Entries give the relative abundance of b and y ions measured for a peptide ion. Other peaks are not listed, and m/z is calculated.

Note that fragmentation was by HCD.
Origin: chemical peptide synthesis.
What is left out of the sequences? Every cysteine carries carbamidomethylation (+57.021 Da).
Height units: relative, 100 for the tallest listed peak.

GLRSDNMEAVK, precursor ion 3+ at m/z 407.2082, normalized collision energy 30
643.316, 100 b_6
147.113, 77 y_1
446.261, 73 y_4
529.273, 59 b_5
317.218, 56 y_3
246.181, 31 y_2
577.301, 27 y_5
774.356, 13 b_7
525.256, 12 y_9^2
171.113, 9 b_2
327.214, 7 b_3
289.154, 6 y_5^2
903.399, 5 b_8
414.246, 3 b_4
691.344, 3 y_6
974.436, 3 b_9
322.162, 2 b_6^2
387.682, 1 b_7^2

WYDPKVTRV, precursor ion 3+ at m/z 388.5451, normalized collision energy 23
350.229, 100 y_6^2
474.303, 21 y_4
602.398, 8 y_5
465.177, 6 b_3
489.274, 4 y_8^2
375.235, 4 y_3
301.703, 3 y_5^2
118.086, 1 y_1
699.451, 1 y_6
407.743, 1 y_7^2
274.187, 1 y_2

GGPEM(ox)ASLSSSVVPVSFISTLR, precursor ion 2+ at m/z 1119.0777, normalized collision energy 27
1019.588, 100 y_9
1478.821, 38 y_14
1118.657, 30 y_10
1391.789, 21 y_13
1304.757, 15 y_12
1678.937, 13 y_16
1217.725, 11 y_11
1591.905, 11 y_15
559.218, 10 b_6
759.334, 10 b_8
476.283, 9 y_4
823.467, 9 y_7
646.250, 7 b_7
1749.974, 6 y_17
488.181, 6 b_5
846.366, 6 b_9
1062.056, 5 y_20^2
589.367, 4 y_5
175.119, 4 y_1
736.435, 4 y_6
933.398, 3 b_10
341.146, 2 b_4
389.251, 2 y_3
922.536, 2 y_8
1414.688, 2 b_15
288.203, 1 y_2
1897.010, 1 y_18
1761.873, 1 b_18
212.103, 1 b_3
949.009, 1 y_18^2

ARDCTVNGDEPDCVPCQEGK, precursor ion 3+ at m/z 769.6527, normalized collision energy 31
718.319, 100 y_6
1118.453, 39 b_10
1118.457, 39 y_19^2
989.411, 28 b_9
595.252, 22 y_10^2
703.319, 18 b_6
359.663, 18 y_6^2
1189.498, 18 y_10
817.362, 17 b_7
817.387, 17 y_7
604.251, 10 b_5
1092.445, 8 y_9
204.134, 8 y_2
621.266, 8 y_5
977.418, 8 y_8
461.235, 6 y_4
1330.533, 4 b_12
333.177, 4 y_3
874.384, 4 b_8
1589.632, 3 b_14
503.203, 2 b_4
437.695, 2 b_8^2
1490.563, 2 b_13
1490.589, 2 y_13
352.163, 1 b_6^2
147.113, 1 y_1
228.146, 1 b_2
495.209, 1 b_9^2
745.785, 1 b_13^2
745.798, 1 y_13^2
409.185, 1 b_7^2
559.730, 1 b_10^2

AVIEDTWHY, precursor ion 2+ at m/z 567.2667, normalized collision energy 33
319.140, 100 y_2
850.337, 73 y_6
963.421, 68 y_7
721.294, 51 y_5
171.113, 50 b_2
606.267, 20 y_4
505.219, 16 y_3
182.081, 7 y_1
284.197, 7 b_3
482.214, 5 y_7^2
1062.489, 2 y_8

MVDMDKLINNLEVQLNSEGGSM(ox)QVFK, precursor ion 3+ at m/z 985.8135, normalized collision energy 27
1199.536, 100 y_11
869.419, 89 y_8
946.474, 58 b_8
1085.493, 55 y_10
294.181, 53 y_2
708.847, 49 b_12^2
1312.620, 45 y_12
998.461, 40 y_9
833.390, 28 b_7
1416.686, 28 b_12
812.397, 25 y_7
587.783, 25 b_10^2
1515.755, 24 b_13
1440.679, 24 y_13
231.116, 23 b_2
147.113, 23 y_1
878.952, 23 b_15^2
644.325, 22 b_11^2
1060.517, 22 b_9
346.143, 21 b_3
1287.644, 20 b_11
755.376, 18 y_6
1174.559, 17 b_10
393.250, 15 y_3
822.410, 15 b_14^2
758.381, 15 b_13^2
720.305, 13 b_6
592.211, 12 b_5
521.308, 11 y_4
668.344, 9 y_5
1643.813, 9 b_14
979.490, 9 b_17^2
1539.747, 8 y_14
770.377, 7 y_14^2
656.814, 7 y_12^2
720.843, 5 y_13^2
197.128, 4 y_3^2
600.272, 4 y_11^2
543.250, 3 y_10^2
1363.162, 3 y_24^2
1072.522, 2 b_19^2

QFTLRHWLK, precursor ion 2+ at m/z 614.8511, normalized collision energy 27
541.798, 100 b_8^2
147.113, 91 y_1
953.568, 56 y_7
646.367, 50 b_5
485.256, 49 b_7^2
260.197, 43 y_2
1082.589, 42 b_8
550.822, 33 y_8^2
783.426, 32 b_6
969.505, 29 b_7
446.276, 26 y_3
852.520, 14 y_6

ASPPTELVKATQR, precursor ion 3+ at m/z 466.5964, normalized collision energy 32
571.830, 100 y_10^2
620.356, 88 y_11^2
475.262, 26 y_4
603.357, 22 y_5
159.076, 14 b_2
523.304, 14 y_9^2
702.426, 11 y_6
404.225, 9 y_3
175.119, 8 y_1
815.510, 7 y_7
302.182, 6 y_5^2
944.552, 6 y_8
1045.600, 6 y_9
1142.653, 5 y_10
472.780, 5 y_8^2
303.178, 3 y_2
351.716, 1 y_6^2
663.872, 1 y_12^2

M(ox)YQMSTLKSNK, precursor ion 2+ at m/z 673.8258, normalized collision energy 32
439.165, 100 b_3
311.106, 76 b_2
908.487, 69 y_8
777.446, 57 y_7
348.188, 40 y_3
147.113, 38 y_1
1036.546, 33 y_9
476.283, 27 y_4
1086.496, 21 b_9
518.776, 16 y_9^2
261.156, 15 y_2

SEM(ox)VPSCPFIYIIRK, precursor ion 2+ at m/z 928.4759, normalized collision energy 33
1393.766, 100 y_11
364.117, 60 b_3
1049.651, 32 y_8
697.387, 22 y_11^2
692.445, 11 y_5
463.186, 10 b_4
1296.713, 9 y_10
217.082, 8 b_2
529.382, 7 y_4
1492.834, 6 y_12
1209.681, 5 y_9
605.344, 5 y_9^2
416.298, 4 y_3
805.529, 2 y_6
746.921, 2 y_12^2
807.301, 2 b_7
303.214, 2 y_2
147.113, 1 y_1

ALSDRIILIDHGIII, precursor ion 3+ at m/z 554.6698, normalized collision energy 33
652.870, 100 b_12^2
709.412, 43 b_13^2
132.102, 31 y_1
624.359, 19 b_11^2
695.924, 16 y_12^2
1110.652, 12 b_10
245.186, 12 y_2
185.128, 11 b_2
739.440, 11 y_13^2
656.373, 8 b_6
882.541, 7 b_8
769.457, 7 b_7
765.954, 6 b_14^2
995.625, 5 b_9
543.289, 5 b_5
780.461, 4 y_7

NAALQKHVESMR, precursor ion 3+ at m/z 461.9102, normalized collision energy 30
599.822, 100 y_10^2
758.361, 60 y_6
564.303, 50 y_9^2
621.302, 37 y_5
635.340, 34 y_11^2
522.234, 30 y_4
186.087, 28 b_2
886.456, 22 y_7
379.684, 18 y_6^2
393.191, 15 y_3
507.761, 14 y_8^2
443.732, 13 y_7^2
257.124, 13 b_3
1014.515, 10 y_8
175.119, 8 y_1
605.306, 6 b_11^2